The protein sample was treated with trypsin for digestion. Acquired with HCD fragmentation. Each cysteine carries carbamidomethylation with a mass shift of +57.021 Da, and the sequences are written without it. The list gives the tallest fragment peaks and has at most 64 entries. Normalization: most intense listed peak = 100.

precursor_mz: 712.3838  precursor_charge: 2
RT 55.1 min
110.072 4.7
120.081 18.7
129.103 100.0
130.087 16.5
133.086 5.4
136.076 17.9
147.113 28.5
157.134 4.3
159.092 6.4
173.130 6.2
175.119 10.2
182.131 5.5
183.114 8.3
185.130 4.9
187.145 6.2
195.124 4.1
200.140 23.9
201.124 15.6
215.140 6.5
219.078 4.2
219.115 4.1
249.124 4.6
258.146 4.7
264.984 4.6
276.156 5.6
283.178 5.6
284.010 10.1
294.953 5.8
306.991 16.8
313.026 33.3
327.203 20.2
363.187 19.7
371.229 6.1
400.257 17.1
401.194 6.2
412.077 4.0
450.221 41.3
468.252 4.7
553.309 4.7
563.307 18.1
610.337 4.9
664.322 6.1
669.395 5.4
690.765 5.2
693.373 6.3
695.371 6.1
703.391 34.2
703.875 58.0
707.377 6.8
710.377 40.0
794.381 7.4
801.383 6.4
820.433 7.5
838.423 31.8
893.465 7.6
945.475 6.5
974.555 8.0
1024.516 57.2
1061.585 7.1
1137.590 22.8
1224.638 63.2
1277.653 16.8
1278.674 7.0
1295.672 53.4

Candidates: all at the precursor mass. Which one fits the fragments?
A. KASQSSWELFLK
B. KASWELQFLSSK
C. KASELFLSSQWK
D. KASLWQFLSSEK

KASLWQFLSSEK (D).

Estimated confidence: firm, 99%
What each peak is:
- y1-H2O, 129.103
- y10, 1224.638
- parent-NH3++, 703.875
- y8, 1024.516
- y11, 1295.672
- y4, 450.221
- y6, 710.377
- parent-H2O++, 703.391
- y7, 838.423
- y1, 147.113
- b2, 200.140
- y9, 1137.590
- y3, 363.187
- immonium F, 120.081
- y5, 563.307
- b4, 400.257
- b11, 1277.653
- y1-NH3, 130.087
- SL internal, 201.124
- b2-NH3, 183.114
- b8, 974.555
- y7-H2O, 820.433
- b9, 1061.585
- immonium W, 159.092
- SL-CO internal, 173.130
- y2, 276.156
- b2-H2O, 182.131
- y2-H2O, 258.146